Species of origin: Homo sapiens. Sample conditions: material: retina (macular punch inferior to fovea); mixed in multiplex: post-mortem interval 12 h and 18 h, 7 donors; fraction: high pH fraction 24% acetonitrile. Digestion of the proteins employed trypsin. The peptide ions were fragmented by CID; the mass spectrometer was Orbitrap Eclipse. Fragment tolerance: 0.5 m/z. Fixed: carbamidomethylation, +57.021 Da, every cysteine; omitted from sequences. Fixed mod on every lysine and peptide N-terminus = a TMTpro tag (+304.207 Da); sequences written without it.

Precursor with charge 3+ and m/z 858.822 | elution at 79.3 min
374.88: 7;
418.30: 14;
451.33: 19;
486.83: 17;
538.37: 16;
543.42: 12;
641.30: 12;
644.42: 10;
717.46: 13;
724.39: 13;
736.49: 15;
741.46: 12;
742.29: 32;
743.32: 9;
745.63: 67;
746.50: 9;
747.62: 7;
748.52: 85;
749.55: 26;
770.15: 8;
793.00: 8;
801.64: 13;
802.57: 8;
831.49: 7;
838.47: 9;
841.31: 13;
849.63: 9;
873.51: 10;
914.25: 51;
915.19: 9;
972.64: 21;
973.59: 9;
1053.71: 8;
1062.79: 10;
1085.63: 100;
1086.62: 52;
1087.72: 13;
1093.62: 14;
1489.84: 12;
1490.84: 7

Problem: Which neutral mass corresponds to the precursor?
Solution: The neutral mass is 2573.444 Da, from (m/z − 1.00728) × 3.

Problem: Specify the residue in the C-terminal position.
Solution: Lysine, written K.

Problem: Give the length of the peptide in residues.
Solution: Peptide length = 18 residues.

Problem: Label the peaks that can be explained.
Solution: y1 at 451.33, y2 at 538.37, y4 at 748.52, y4++ at 374.88, y5 at 849.63, y7 at 1093.62, y11 at 1489.84, y11++ at 745.63, b1 at 418.30, b3 at 644.42, b5 at 873.51, b6 at 972.64, b6++ at 486.83, b7 at 1085.63, b7++ at 543.42, b11++ at 741.46, b14++ at 914.25, b17++ at 1062.79, y5-H2O at 831.49, y11-H2O++ at 736.49, y12-H2O++ at 793.00, b17-H2O++ at 1053.71, a4 at 717.46, y4 isotope at 749.55, b6 isotope at 973.59, b7 isotope at 1086.62, y11 isotope at 1490.84

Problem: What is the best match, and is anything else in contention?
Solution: LPETQVLPGEIDETPLSK 0.99

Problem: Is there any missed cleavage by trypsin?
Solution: No.